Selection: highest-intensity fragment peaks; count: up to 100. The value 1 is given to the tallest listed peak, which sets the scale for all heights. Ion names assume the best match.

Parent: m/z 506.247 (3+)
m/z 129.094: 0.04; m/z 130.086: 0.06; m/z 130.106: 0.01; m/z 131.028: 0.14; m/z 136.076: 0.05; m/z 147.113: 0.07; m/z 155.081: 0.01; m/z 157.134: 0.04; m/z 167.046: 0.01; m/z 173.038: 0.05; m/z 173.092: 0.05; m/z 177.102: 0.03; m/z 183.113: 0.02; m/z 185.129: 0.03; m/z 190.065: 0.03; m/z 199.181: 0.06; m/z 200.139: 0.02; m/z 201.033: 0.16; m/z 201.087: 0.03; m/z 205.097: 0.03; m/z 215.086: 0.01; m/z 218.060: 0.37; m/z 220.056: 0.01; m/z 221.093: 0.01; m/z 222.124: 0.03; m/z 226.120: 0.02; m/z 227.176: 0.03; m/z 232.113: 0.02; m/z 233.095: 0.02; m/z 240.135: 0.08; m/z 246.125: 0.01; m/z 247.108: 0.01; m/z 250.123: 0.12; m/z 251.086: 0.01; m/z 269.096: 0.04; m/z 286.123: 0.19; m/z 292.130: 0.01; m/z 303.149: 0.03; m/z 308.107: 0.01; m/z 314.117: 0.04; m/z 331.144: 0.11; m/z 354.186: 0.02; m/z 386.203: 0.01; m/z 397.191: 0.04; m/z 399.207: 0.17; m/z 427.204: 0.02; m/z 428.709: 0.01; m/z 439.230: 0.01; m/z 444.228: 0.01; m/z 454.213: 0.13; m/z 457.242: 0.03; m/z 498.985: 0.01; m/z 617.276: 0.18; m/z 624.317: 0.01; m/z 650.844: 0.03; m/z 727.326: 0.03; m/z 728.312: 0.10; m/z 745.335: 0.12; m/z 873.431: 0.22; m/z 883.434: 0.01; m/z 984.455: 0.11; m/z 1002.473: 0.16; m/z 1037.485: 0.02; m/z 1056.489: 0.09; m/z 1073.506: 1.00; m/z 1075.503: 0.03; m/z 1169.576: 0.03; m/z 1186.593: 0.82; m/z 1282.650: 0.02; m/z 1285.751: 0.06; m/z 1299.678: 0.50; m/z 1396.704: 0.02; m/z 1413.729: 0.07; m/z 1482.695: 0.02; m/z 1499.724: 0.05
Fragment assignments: 1073.506 -> y_9; 1186.593 -> y_10; 1299.678 -> y_11; 218.060 -> b_2; 873.431 -> y_7; 617.276 -> y_5; 201.033 -> b_2-NH3; 1002.473 -> y_8; 454.213 -> y_4; 250.123 -> y_2; 745.335 -> y_6; 984.455 -> y_8-H2O; 331.144 -> b_3; 728.312 -> y_6-NH3; 1056.489 -> y_9-NH3; 1413.729 -> y_12; 147.113 -> y_1; 199.181 -> LL-CO internal; 130.086 -> y_1-NH3; 136.076 -> Imm-Y; 173.092 -> AE-CO internal; 157.134 -> LA-CO internal; 314.117 -> b_3-NH3; 397.191 -> y_3; 205.097 -> GF internal; 185.129 -> LA internal; 1169.576 -> y_10-NH3; 201.087 -> AE internal; 303.149 -> a_3; 190.065 -> a_2; 457.242 -> AEKQ internal; 177.102 -> GF-CO internal; 227.176 -> LL internal; 1282.650 -> y_11-NH3; 1396.704 -> y_12-NH3; 427.204 -> b_4-NH3; 232.113 -> y_2-H2O; 233.095 -> y_2-NH3; 292.130 -> QY internal; 308.107 -> GFC internal; 428.709 -> y_7-NH3++; 251.086 -> FC internal; 444.228 -> b_4; 883.434 -> b_8-NH3; 221.093 -> YG internal; 386.203 -> EKQ internal
Assignment: CNLLAEKQYGFCK - very high, 99%
Modified residues: none
Chemical formula: C67H105N17O19S2
Theoretical neutral mass: 1515.7214 Da
Share of listed intensity explained: 81%
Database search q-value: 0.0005
From protein: Alpha-2-HS-glycoprotein (AHSG, P12763)
Stretches of unproven order: none

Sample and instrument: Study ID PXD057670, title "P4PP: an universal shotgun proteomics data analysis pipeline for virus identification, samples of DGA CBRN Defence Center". Sample details: strain: Vero; material: cell culture supernatant; extract: SP3 bead-based trypsin digest. Peptides were generated by digestion with trypsin. MS used: Q Exactive.